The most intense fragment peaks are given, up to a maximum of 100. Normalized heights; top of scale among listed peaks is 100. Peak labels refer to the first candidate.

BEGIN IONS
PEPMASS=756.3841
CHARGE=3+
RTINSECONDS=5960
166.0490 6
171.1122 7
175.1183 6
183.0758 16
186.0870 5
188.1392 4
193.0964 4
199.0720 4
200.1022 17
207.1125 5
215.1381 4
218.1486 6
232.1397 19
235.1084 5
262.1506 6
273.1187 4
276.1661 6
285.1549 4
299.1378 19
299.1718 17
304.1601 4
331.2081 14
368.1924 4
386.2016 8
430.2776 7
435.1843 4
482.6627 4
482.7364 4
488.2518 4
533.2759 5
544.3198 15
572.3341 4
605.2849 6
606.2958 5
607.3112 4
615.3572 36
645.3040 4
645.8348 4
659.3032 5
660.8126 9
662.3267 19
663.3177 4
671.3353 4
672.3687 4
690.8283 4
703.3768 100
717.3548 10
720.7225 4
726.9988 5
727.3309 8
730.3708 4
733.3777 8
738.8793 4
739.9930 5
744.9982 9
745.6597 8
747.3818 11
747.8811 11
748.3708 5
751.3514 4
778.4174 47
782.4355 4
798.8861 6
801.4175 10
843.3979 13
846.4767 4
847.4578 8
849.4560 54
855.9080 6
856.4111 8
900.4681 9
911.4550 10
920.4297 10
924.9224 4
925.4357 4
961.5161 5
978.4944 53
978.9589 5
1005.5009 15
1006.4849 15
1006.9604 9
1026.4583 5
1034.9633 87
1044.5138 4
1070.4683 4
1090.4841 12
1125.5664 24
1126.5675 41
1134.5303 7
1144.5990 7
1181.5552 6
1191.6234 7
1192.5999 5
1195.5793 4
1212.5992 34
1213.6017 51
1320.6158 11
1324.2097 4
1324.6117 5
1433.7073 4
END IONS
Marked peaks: nothing assigned
Ranked matches: no peptide assigned

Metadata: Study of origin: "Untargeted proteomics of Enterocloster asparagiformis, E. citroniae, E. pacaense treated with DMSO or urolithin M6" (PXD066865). The sample: material: cell lysate; treatment: vehicle (DMSO); time: 4 h. The peptides come from proteins digested with trypsin. The peptides were measured on Orbitrap Fusion.